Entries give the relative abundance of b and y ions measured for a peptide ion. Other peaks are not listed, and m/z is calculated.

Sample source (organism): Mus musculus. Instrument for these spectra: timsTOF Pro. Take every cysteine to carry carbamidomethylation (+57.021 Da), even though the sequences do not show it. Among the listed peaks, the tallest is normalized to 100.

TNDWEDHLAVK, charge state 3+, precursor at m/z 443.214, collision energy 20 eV
317.218	49	y3
406.219	35	y7++
430.302	55	y4
499.259	59	y8++
517.204	26	b4
556.772	100	y9++
567.361	22	y5
591.265	5	b10++
613.794	53	y10++
682.388	24	y6
761.274	28	b6
811.431	19	y7
997.510	41	y8
1082.454	19	b9

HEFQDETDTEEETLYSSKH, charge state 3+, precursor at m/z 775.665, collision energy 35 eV
371.204	61	y3
458.236	29	y4
482.740	67	y8++
542.236	69	b4
547.262	59	y9++
621.299	100	y5
657.263	21	b5
662.307	52	y11++
734.383	69	y6
745.781	63	b12++
786.305	55	b6
796.305	43	b13++
834.865	67	y14++
835.431	58	y7
852.847	87	b14++
887.353	8	b7
964.473	36	y8
1002.380	62	b8
1029.942	60	y17++
1093.516	63	y9
1094.464	50	y18++
1103.428	51	b9

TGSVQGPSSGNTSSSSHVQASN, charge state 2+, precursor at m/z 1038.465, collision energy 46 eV
345.177	27	b4
473.235	29	b5
518.257	25	y5
530.257	38	b6
655.316	30	y6
714.342	49	b8
742.348	82	y7
801.374	29	b9
829.380	17	y8
916.412	37	y9
972.438	100	b11
1003.444	41	y10
1073.486	39	b12

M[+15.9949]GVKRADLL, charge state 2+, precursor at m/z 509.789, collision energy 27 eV
304.133	89	b3
431.250	100	y4
587.351	99	y5
588.329	38	b5
659.366	54	b6
715.446	65	y6
774.393	58	b7
814.515	25	y7
871.536	86	y8
887.477	86	b8

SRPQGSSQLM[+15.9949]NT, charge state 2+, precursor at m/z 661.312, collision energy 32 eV
381.144	44	y3
469.252	42	b4
526.273	35	b5
613.305	46	b6
622.286	29	y5
700.337	44	b7
709.319	34	y6
796.351	16	y7
828.396	49	b8
853.372	16	y8
941.480	100	b9
1078.483	47	y10
1088.515	26	b10

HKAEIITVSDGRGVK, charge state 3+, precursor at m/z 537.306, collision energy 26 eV
303.203	23	y3
346.708	30	b6++
359.696	35	y7++
397.232	25	b7++
409.230	25	y8++
446.766	41	b8++
459.754	43	y9++
466.241	25	b4
490.282	26	b9++
516.296	29	y10++
516.325	45	y5
547.796	25	b10++
579.325	100	b5
631.352	54	y6
637.359	22	y12++
654.357	36	b12++
672.878	49	y13++
682.868	21	b13++
692.409	11	b6
718.384	67	y7
732.402	26	b14++
736.925	38	y14++
793.457	44	b7
817.453	47	y8
892.525	18	b8
918.500	49	y9
979.557	8	b9
1031.584	10	y10
1094.584	12	b10

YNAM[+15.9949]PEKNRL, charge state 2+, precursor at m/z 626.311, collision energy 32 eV
349.151	42	b3
402.246	37	y3
496.186	48	b4
530.341	13	y4
659.383	32	y5
722.281	14	b6
756.436	100	y6
903.472	31	y7
974.509	25	y8
1088.552	13	y9

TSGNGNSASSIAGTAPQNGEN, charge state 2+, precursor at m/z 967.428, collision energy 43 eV
319.125	67	y3
433.168	61	y4
531.216	66	b6
561.226	34	y5
618.248	80	b7
658.279	100	y6
729.316	69	y7
776.317	59	b9
830.364	46	y8
863.349	11	b10
887.385	44	y9
958.422	88	y10
976.433	84	b11
1071.506	64	y11

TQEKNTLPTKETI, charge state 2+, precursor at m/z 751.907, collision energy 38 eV
359.156	64	b3
487.251	42	b4
490.287	23	y4
591.335	29	y5
601.294	43	b5
688.388	100	y6
702.342	77	b6
801.472	14	y7
815.426	91	b7
902.519	18	y8
912.479	25	b8
1013.526	36	b9
1016.562	33	y9

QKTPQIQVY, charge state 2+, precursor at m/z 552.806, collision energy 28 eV
358.208	46	b3
409.208	100	y3
455.261	64	b4
583.320	43	b5
696.404	38	b6
747.404	38	y6
824.462	54	b7
848.451	79	y7
923.531	18	b8
976.546	45	y8